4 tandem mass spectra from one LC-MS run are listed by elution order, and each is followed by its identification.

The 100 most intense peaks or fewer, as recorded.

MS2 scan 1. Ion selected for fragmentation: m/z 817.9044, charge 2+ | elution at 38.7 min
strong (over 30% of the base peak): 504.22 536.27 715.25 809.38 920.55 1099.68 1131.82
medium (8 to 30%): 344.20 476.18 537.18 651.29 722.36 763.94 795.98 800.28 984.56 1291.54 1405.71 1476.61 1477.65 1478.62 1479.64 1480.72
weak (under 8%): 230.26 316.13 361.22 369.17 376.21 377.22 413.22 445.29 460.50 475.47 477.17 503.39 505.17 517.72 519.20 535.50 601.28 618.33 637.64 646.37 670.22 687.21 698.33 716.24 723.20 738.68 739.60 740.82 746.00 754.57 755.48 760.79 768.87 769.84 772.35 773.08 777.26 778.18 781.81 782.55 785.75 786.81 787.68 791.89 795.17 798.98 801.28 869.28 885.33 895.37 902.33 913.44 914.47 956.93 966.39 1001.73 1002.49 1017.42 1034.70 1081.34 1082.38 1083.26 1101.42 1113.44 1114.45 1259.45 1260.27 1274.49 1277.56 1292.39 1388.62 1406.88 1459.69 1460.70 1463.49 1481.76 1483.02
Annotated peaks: 376.21 y1; 536.27 y2; 651.29 y3; 722.36 y4; 920.55 y6; 1291.54 y9; 646.37 y9²⁺; 344.20 b1; 504.22 b2; 601.28 b3; 715.25 b4; 913.44 b6; 984.56 b7; 1099.68 b8; 1259.45 b9; 519.20 y2-NH3; 1017.42 y7-NH3; 698.33 b4-NH3; 1082.38 b8-NH3; 316.13 a1; 476.18 a2; 377.22 y1+i; 505.17 b2+i; 537.18 y2+i; 716.24 b4+i; 723.20 y4+i; 914.47 b6+i; 1083.26 b8-NH3+i; 1260.27 b9+i; 1292.39 y9+i
Leading candidate: (tmt)-NC(cam)PNPTADC(cam)K(tmt) (prob. 0.99)
Molecular formula: C61[13C]8H113N17[15N]2O22S2; Monoisotopic mass: 1633.7958 Da; Precursor mass error: -1.0 ppm; Bonds covered: 8 of 9; Neutral mass: 1633.794 Da

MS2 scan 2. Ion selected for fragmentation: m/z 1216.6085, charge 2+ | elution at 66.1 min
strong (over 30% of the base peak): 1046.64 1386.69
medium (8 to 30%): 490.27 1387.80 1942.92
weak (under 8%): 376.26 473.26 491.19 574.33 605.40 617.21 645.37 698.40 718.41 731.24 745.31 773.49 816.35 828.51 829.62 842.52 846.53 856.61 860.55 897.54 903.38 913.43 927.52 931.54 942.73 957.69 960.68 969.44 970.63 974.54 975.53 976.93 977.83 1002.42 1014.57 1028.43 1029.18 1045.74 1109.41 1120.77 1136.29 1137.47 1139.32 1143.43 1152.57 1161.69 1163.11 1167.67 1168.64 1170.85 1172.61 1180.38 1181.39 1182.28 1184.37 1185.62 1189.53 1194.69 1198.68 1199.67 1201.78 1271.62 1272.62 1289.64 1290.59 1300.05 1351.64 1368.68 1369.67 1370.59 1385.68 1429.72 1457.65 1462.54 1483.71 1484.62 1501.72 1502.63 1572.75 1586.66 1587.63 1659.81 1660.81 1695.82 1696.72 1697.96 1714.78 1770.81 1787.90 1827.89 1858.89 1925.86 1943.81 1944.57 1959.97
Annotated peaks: 490.27 y2; 605.40 y3; 718.41 y4; 846.53 y5; 975.53 y6; 1161.69 y7; 1386.69 y9; 1501.72 y10; 1572.75 y11; 1659.81 y12; 645.37 b5; 773.49 b6; 860.55 b7; 931.54 b8; 1046.64 b9; 1271.62 b11; 1457.65 b12; 1586.66 b13; 1714.78 b14; 1827.89 b15; 1942.92 b16; 829.62 y5-NH3; 1368.68 y9-H2O; 1369.67 y9-NH3; 1028.43 b9-H2O; 491.19 y2+i; 1370.59 y9-NH3+i; 1387.80 y9+i; 1502.63 y10+i; 1587.63 b13+i; 1660.81 y12+i; 1943.81 b16+i
Leading candidate: (tmt)-GGETAQSADPQWEQLN(deam)NK(tmt) (prob. 0.95)
Molecular formula: C98[13C]8H164N26[15N]2O37; Monoisotopic mass: 2431.2021 Da; Precursor mass error: +0.1 ppm; Bonds covered: 11 of 17; Neutral mass: 2431.202 Da

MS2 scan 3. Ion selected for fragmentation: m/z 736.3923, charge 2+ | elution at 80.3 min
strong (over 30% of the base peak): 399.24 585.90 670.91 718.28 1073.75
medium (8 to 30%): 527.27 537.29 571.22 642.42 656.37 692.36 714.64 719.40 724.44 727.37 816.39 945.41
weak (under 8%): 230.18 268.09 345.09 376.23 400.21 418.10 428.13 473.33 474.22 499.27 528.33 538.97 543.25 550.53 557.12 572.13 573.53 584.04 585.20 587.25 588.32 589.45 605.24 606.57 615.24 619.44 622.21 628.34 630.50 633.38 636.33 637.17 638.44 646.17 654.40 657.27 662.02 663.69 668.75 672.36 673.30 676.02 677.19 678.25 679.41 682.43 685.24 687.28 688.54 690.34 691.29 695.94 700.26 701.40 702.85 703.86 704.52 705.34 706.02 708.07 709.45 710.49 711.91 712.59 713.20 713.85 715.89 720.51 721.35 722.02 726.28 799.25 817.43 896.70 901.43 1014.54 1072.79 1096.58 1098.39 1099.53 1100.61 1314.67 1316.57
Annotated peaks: 399.24 y4; 527.27 y5; 945.41 b8; 628.34 a6; 656.37 y6 or b6; 816.39 y7 or b7; 727.37 prec-H2O²⁺; 400.21 y4+i; 528.33 y5+i
Leading candidate: (tmt)-AAGGAVC(cam)EQPLGL (prob. 0.99)
Molecular formula: C60[13C]4H107N16[15N]O20S; Monoisotopic mass: 1470.7704 Da; Precursor mass error: -0.2 ppm; Bonds covered: 2 of 12; Neutral mass: 1470.770 Da

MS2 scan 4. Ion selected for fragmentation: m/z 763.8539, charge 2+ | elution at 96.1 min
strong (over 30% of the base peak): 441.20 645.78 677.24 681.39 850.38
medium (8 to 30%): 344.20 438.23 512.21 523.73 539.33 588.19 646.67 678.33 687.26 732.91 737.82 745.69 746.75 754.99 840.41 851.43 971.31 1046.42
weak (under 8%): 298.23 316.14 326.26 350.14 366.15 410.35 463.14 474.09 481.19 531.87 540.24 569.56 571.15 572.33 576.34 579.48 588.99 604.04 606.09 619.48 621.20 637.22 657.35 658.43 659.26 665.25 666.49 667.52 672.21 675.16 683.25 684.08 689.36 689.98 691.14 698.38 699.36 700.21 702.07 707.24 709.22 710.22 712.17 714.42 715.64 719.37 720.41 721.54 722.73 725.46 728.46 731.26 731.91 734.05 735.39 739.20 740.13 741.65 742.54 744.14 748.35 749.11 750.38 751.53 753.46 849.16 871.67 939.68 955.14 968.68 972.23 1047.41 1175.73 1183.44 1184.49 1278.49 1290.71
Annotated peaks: 481.19 y4; 677.24 y6; 840.41 y7; 1183.44 y10; 344.20 b1; 441.20 b2; 572.33 b3; 687.26 b4; 850.38 b5; 1046.42 b7; 463.14 y4-H2O; 316.14 a1; 754.99 prec-H2O²⁺; 678.33 y6+i; 851.43 b5+i; 1047.41 b7+i; 1184.49 y10+i
Leading candidate: (tmt)-NPMDYPVEDAF (prob. 0.99)
Molecular formula: C66[13C]4H100N13[15N]O22S; Monoisotopic mass: 1525.6962 Da; Precursor mass error: -1.9 ppm; Bonds covered: 6 of 10; Neutral mass: 1525.693 Da

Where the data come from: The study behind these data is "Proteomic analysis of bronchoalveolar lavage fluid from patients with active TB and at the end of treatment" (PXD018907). Species of origin: Homo sapiens. Exploratory study of the host proteome in bronchoalveolar lavage fluid supernatant from tuberculosis patients, comparing active pretreatment TB cases with clinically cured patients at the end of standard 6-month therapy (one of whom later relapsed). All ten patient samples were multiplexed in a single TMT 10-plex set and fractionated into 10 fractions before LC-MS. Sample details: material: bronchoalveolar lavage fluid supernatant; mixed groups: active TB pretreatment and end of treatment in one TMT set; extract: albumin and IgG depleted, C18 StageTip fractionated peptides; fraction: fraction 2. Peptides were generated by digestion with trypsin. Mass spectrometer: Orbitrap Fusion Lumos. Fragmentation method: CID. Expect fragment mass errors of up to 0.5 m/z.